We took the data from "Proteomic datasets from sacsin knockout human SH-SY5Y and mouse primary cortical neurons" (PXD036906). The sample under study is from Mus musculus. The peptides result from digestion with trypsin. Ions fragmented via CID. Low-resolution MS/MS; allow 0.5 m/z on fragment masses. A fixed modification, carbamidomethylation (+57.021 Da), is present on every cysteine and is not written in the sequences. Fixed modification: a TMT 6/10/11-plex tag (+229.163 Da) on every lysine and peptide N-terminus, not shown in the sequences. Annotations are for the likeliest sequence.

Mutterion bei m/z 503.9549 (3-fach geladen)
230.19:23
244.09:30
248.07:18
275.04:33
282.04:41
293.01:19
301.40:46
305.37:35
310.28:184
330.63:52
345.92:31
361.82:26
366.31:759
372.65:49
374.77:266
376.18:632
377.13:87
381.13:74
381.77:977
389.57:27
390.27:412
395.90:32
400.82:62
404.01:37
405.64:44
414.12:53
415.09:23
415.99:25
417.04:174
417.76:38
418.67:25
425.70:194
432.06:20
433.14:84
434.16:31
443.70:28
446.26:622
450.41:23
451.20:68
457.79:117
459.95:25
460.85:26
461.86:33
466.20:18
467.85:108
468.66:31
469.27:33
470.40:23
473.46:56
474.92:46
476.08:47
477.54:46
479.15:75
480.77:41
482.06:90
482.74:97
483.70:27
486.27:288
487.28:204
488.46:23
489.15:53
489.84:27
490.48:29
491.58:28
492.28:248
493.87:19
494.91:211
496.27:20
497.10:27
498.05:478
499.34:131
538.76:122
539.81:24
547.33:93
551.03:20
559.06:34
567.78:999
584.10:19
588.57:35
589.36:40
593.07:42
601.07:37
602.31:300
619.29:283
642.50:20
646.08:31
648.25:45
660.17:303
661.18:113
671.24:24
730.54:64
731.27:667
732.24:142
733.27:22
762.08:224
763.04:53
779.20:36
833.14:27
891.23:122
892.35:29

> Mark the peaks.
376.18 y1 +K
619.29 y3 +NE
310.28 y3^2+
779.20 y4 +C
390.27 y4^2+
425.70 y5^2+ +A
482.74 y6^2+ +L
476.08 b2 +FV
547.33 b3 +A
660.17 b4 +L
731.27 b5 +A
366.31 b5^2+
891.23 b6 +C
446.26 b6^2+
567.78 b8^2+ or y8^2+
498.05 p-H2O^3+
661.18 b4 isotope
732.24 b5 isotope
892.35 b6 isotope

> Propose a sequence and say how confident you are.
FVALACNEK (confidence 0.99)

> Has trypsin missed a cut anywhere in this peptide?
Missed cleavages: none.

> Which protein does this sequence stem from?
DNA fragmentation factor subunit alpha (Dffa, O54786), residues 85 to 93.

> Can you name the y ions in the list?
y1, y3, y4, y5 and y6.

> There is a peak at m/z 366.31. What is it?
Assignment for m/z 366.31: b5^2+, i.e. the first 5 residues (FVALA), charge 2+.